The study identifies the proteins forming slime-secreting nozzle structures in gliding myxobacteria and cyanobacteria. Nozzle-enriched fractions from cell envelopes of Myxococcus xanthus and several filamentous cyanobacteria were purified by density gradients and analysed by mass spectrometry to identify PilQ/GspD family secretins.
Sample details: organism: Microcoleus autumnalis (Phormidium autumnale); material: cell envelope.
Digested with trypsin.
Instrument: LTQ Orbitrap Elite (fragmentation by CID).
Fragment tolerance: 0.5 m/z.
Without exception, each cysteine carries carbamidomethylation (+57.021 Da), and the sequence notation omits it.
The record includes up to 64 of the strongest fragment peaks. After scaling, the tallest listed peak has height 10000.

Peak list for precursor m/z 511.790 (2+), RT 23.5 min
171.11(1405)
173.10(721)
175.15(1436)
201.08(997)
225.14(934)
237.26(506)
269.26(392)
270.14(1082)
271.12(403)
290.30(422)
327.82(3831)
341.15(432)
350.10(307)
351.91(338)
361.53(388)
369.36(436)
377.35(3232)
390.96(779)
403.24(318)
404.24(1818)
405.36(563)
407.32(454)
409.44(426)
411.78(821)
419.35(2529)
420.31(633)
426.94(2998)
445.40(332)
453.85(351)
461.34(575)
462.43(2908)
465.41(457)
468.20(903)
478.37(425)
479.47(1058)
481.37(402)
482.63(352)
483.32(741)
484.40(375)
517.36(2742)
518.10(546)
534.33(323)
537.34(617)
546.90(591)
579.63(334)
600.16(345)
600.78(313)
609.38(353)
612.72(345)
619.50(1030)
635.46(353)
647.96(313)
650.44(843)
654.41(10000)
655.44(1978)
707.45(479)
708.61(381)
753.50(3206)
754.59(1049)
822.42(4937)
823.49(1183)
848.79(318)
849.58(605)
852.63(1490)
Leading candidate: VAVVHLNDR
Probability: 0.99
PTMs: none; Formula: C44H75N15O13; Monoisotopic mass: 1021.5669 Da; Protein: Lipoprotein (MXAN_5683, Q1D0K2); Location: 311-319; Precursor neutral mass: 1021.565 Da; Specificity: one end was not made by the enzyme; Order not shown by the fragments: none
Labelled peaks: 654.41 y5; 327.82 y5 2+; 377.35 y6 2+; 753.50 y6; 426.94 y7 2+; 462.43 y8 2+; 517.36 y4; 655.44 y5 isotope; 404.24 y3; 852.63 y7; 175.15 y1; 171.11 b2; 270.14 b3; 754.59 y6 isotope; 619.50 b6; 405.36 y3 isotope; 369.36 b4; 478.37 a5; 290.30 y2